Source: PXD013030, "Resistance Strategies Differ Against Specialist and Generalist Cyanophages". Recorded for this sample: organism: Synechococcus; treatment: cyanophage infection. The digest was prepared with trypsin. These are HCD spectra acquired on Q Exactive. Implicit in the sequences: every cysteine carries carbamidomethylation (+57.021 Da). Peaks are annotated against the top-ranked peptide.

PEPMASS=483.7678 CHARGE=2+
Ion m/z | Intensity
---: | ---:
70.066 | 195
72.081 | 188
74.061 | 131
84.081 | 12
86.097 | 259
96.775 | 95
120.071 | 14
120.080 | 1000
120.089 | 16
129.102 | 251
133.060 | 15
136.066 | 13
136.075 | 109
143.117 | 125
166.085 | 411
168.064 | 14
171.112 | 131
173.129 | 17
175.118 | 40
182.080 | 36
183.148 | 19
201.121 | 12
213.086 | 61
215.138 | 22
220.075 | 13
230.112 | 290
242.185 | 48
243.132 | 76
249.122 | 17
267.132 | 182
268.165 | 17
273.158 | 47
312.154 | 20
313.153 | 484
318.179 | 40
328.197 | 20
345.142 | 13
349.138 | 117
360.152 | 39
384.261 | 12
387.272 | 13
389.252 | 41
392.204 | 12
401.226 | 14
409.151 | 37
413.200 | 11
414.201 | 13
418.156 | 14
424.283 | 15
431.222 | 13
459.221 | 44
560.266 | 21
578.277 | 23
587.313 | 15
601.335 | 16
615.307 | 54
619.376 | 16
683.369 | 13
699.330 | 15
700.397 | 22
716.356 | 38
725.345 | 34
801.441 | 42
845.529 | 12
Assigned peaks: 70.066 imm(P), 72.081 imm(V), 74.061 imm(T), 84.081 imm(K-NH3), 86.097 imm(L/I), 120.080 imm(F), 166.085 y1, 173.129 int VT-CO, 201.121 int VT, 213.086 int PD, 242.185 b2, 249.122 y2-H2O, 267.132 y2, 312.154 int PDV, 360.152 int FPD, 389.252 b3, 401.226 b7++, 413.200 int PDVT, 459.221 int FPDV, 560.266 y5-H2O, 578.277 y5, 601.335 b5, 683.369 b6-NH3, 700.397 b6, 725.345 y6, 801.441 b7
Best match: LKFPDVTF (fairly high, 95%)
Modifications: none | Molecular formula: C48H71N9O12 | Monoisotopic mass: 965.5222 Da | Mass error: -1.2 ppm | Termini: one end was not made by the enzyme | Order not fixed by the main ion series: L1-K2, P4-D5